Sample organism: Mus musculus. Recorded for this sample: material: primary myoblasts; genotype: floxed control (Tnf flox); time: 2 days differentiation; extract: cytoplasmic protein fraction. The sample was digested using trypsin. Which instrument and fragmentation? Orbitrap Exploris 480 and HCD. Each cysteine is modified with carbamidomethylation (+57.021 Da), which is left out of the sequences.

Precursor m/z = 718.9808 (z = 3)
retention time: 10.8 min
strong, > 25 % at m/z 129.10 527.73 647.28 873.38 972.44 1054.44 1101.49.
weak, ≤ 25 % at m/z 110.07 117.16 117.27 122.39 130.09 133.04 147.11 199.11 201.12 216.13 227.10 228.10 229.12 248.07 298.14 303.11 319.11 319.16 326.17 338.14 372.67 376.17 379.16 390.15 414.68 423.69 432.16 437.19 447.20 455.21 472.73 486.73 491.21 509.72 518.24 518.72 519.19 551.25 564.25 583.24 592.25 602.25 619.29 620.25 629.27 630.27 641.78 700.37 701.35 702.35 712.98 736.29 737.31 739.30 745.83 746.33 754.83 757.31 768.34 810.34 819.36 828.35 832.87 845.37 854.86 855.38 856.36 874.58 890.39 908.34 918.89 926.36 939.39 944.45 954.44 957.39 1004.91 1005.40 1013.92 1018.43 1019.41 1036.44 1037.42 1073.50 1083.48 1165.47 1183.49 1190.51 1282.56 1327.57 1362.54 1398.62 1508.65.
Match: KSCAAEPEVEPEAHEGDGDK
Estimated confidence: very strong
Formula: C87H135N25O37S
Share of listed intensity explained: 91%
Bond coverage: 17 of 19
Source protein: Hepatoma-derived growth factor (Hdgf, P51859)
Protein positions: 106-125
Protein's organism: Mus musculus
Precursor neutral mass: 2153.921 Da
Stretches of unproven order: G16-D17, G18-D19
Interpreted peaks: y1 at 147.11 | y3 at 319.16 | y5 at 491.21 | y6 at 620.25 | y7 at 757.31 | y7^2+ at 379.16 | y8 at 828.35 | y8^2+ at 414.68 | y9 at 957.39 | y10 at 1054.44 | y10^2+ at 527.73 | y11 at 1183.49 | y11^2+ at 592.25 | y12 at 1282.56 | y12^2+ at 641.78 | y14 at 1508.65 | y14^2+ at 754.83 | y16^2+ at 854.86 | y17^2+ at 890.39 | y19^2+ at 1013.92 | b2 at 216.13 | b3 at 376.17 | b4 at 447.20 | b5 at 518.24 | b6 at 647.28 | b7^2+ at 372.67 | b8 at 873.38 | b8^2+ at 437.19 | b9 at 972.44 | b9^2+ at 486.73 | b10 at 1101.49 | b10^2+ at 551.25 | b13 at 1398.62 | b14^2+ at 768.34 | b15^2+ at 832.87 | b17^2+ at 918.89 | b19^2+ at 1004.91 | y1-H2O at 129.10 | y1-NH3 at 130.09 | y6-H2O at 602.25 | y7-H2O at 739.30 | y8-H2O at 810.34 | y9-H2O at 939.39 | y10-H2O at 1036.44 | y10-NH3 at 1037.42 | y10-H2O^2+ at 518.72 | y11-H2O at 1165.47 | y11-H2O^2+ at 583.24 | y14-H2O^2+ at 745.83 | y19-NH3^2+ at 1005.40 | b2-NH3 at 199.11 | b6-H2O at 629.27 | b8-H2O at 855.38 | b9-H2O at 954.44 | b10-H2O at 1083.48 | a6 at 619.29 | a9 at 944.45 | a10 at 1073.50 | precursor-H2O^3+ at 712.98 | int(EV-CO) at 201.12 | int(EP) at 227.10 | int(EV) at 229.12 | int(SC) at 248.07 | int(AEP) at 298.14 | int(CAA) at 303.11 | int(SCA) at 319.11 | int(PEV) at 326.17 | int(SCAA) at 390.15 | int(CAAE) at 432.16 | int(EPEV) at 455.21 | int(PEAHE) at 564.25 | immonium H at 110.07 | immonium C(cam) at 133.04 | y14-H2O^2+ isotope at 746.33